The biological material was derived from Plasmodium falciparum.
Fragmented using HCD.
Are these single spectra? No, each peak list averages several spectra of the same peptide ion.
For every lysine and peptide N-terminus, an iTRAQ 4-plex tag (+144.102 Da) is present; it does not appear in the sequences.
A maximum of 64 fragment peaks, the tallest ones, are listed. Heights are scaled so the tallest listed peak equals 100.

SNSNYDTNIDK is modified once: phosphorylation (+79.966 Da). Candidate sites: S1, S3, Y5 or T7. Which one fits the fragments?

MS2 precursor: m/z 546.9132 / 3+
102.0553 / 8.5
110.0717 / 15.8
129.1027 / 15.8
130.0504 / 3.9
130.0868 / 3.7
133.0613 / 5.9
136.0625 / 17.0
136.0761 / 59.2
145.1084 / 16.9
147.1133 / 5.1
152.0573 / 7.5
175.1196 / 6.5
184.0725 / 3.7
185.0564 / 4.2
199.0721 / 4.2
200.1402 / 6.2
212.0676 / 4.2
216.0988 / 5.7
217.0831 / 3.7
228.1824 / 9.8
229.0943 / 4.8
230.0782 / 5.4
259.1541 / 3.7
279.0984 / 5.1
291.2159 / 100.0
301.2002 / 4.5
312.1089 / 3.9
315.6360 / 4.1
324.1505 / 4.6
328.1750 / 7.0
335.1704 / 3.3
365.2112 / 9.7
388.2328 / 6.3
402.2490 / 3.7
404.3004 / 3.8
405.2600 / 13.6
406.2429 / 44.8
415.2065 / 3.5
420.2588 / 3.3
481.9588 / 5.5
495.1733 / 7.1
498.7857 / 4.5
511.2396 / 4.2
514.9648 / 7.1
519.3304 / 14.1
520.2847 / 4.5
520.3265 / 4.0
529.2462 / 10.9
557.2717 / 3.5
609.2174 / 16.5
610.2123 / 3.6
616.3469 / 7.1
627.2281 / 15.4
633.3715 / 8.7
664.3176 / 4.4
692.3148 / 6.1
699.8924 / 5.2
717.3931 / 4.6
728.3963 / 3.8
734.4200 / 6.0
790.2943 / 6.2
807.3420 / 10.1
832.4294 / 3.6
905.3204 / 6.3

The modification is located at S1, i.e. S[+79.9663]NSNYDTNIDK. Looking at b(1) at 312.1089 and y(10)²⁺ at 664.3176, the match is with S1, not with S3. Placement on S1 fits b(1) at 312.1089, b(4) at 627.2281 and y(10)²⁺ at 664.3176; placement on Y5 does not. Judged by b(4) at 627.2281, b(5) at 790.2943 and b(6) at 905.3204, the fit is to S1 and not to T7.

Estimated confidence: near certain
Marked peaks: 291.22 y(1) | 136.08 Y immonium | 406.24 y(2) | 145.11 intact tag | 609.22 b(4)-H2O | 627.23 b(4) | 519.33 y(3) | 529.25 b(4)-H3PO4 | 807.34 b(6)-H3PO4 | 633.37 y(4) | 495.17 b(3)-H2O | 616.35 y(4)-NH3 | 328.18 b(2)-H3PO4 | 388.23 y(2)-H2O | 905.32 b(6) | 790.29 b(5) | 692.31 b(5)-H3PO4 | 734.42 y(5) | 216.10 int(TN) | 279.10 int(YD) | 717.39 y(5)-NH3 | 664.32 y(10)²⁺ | 199.07 int(DT-H2O) | 520.33 y(3) M+1 | 312.11 b(1) | 217.08 int(DT) | 610.21 b(4)-H2O M+1 | 415.21 b(3)-H3PO4